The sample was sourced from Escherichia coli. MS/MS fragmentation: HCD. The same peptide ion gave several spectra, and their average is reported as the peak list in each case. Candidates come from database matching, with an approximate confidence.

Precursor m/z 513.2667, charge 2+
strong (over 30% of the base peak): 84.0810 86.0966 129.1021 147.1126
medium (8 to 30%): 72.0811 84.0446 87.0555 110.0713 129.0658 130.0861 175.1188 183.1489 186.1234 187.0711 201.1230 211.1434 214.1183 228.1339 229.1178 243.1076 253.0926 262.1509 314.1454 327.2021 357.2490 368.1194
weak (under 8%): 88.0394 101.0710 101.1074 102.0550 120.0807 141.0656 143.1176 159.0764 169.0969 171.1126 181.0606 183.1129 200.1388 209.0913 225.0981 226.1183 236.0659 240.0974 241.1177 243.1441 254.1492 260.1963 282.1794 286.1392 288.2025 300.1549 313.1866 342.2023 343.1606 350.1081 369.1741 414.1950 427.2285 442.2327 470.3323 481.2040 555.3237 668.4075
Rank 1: DHDLLAVDK
Est. probability: 99%
Elemental formula: C44H72N12O16 | Calculated mass: 1024.5189 Da | Explained intensity: 53% | Stretches of unproven order: D1-H2, L5-D8
Interpreted peaks: 72.0811 (immonium V), 84.0810 (immonium K-NH3), 86.0966 (immonium L/I), 88.0394 (a1), 101.1074 (immonium K), 110.0713 (immonium H), 129.1021 (y1-H2O), 130.0861 (y1-NH3), 147.1126 (y1), 225.0981 (a2), 253.0926 (b2), 286.1392 (AVD internal), 342.2023 (DLL internal), 350.1081 (b3-H2O), 368.1194 (b3), 481.2040 (b4)